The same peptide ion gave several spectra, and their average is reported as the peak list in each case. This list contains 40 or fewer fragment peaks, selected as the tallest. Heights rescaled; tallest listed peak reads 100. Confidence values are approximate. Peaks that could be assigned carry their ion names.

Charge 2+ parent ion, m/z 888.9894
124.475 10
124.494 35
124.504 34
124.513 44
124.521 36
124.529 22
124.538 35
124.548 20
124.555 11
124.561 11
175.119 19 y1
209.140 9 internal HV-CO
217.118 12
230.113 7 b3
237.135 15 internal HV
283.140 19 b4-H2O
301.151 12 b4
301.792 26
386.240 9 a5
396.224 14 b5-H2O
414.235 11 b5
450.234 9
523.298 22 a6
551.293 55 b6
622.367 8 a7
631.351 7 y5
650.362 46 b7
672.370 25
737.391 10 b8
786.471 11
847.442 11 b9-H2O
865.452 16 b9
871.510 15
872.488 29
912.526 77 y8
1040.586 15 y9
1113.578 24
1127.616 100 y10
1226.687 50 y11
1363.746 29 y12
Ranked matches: {"AASALHVSQPALSQQIR": "99%"}
Chemical formula: C76H129N25O24
Calculated mass: 1775.9642 Da
Cleavages seen: 9 of 16
Species: Escherichia coli
Residues the ladder does not order: A1-S3, P10-L12, S13-I16

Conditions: The sample comes from Escherichia coli. Fragmented by HCD.